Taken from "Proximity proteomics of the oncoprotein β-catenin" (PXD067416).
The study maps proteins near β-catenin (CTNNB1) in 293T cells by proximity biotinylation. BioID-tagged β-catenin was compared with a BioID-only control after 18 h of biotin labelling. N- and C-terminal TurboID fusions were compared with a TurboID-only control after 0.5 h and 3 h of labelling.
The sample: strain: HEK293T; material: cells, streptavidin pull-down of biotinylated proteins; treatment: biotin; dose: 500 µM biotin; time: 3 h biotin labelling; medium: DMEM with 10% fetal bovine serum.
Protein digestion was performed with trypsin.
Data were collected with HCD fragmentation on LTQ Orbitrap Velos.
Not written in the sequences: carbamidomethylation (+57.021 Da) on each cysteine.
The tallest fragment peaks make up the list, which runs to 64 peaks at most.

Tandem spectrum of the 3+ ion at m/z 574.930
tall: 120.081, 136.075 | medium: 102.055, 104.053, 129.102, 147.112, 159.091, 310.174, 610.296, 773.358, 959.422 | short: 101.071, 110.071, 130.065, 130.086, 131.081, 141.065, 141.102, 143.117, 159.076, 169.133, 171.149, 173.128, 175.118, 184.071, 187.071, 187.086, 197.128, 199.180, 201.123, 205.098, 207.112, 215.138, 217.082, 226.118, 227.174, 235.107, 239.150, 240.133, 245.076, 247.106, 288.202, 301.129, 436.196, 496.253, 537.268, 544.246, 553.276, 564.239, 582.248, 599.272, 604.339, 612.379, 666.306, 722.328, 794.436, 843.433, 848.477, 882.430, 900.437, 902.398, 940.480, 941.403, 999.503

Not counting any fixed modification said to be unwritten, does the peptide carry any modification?
None.

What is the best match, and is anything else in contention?
QKDGTSFGEYGGWYK (very strong)

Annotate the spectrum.
101.071 a1 | 102.055 imm E | 120.081 b2-H2O++ | 129.102 y1-H2O | 130.086 y1-NH3 | 131.081 internal GT-CO | 136.075 imm Y | 141.065 internal GT-H2O | 147.112 y1 | 159.076 internal GT | 159.091 imm W | 187.071 internal GE | 205.098 internal FG | 207.112 internal SF-CO | 235.107 internal SF | 239.150 b2-H2O | 240.133 b2-NH3 | 301.129 internal GGW | 310.174 y2 | 496.253 y3 | 553.276 y4 | 599.272 b6-H2O | 610.296 y5 | 773.358 y6 | 902.398 y7 | 941.403 y8-H2O | 959.422 y8